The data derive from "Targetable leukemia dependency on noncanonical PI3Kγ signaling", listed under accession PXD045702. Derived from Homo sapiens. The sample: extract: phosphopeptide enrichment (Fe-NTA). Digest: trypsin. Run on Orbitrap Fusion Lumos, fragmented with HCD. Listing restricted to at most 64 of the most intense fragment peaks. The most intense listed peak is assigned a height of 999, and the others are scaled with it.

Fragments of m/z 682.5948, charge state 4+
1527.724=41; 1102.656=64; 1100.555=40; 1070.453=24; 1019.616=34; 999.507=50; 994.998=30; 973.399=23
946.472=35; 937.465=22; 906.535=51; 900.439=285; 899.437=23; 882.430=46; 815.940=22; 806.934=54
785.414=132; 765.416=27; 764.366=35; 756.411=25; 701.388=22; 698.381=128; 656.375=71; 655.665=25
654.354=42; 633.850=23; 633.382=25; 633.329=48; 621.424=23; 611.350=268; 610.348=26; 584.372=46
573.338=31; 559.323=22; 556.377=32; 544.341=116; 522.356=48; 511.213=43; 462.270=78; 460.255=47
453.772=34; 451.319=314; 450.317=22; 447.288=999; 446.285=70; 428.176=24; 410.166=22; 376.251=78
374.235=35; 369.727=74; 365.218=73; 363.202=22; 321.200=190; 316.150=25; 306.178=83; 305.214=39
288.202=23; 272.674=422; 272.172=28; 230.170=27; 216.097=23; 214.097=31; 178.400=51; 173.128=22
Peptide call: (tmtpro)-AAPPPPALT(ph)PDSQTVDSSC(cam)K(tmtpro)
Conf.: confident, 98%
Modifications: a TMTpro tag on the N-terminus, phosphorylation on T9, carbamidomethylation on C19 and a TMTpro tag on K20; Elemental formula: C102[13C]14H190N25[15N]4O41PS; Precursor mass error: +0.6 ppm; Explained intensity: 61%; From protein: Splicing factor, arginine/serine-rich 19 (SCAF1, Q9H7N4); Residues: 981-1000; Observed mass: 2726.350 Da; Residues whose order the peaks leave open: P4-A7, P10-Q13
Annotation: 216.10 internal SQ; 305.21 intact tag; 306.18 y2++; 316.15 internal TVD; 363.20 internal APPP; 376.25 b1; 428.18 internal PDSQ; 447.29 b2; 451.32 y1; 460.26 internal PPPPA; 544.34 b3; 573.34 internal PPPPAL; 611.35 y2; 698.38 y3; 764.37 y11++; 785.41 y4; 882.43 y5-H2O; 900.44 y5; 906.54 b7; 946.47 y15-H3PO4++; 995.00 y16-H3PO4++; 999.51 y6; 1019.62 b8; 1100.56 y7; 1102.66 b9-H3PO4; 1527.72 y11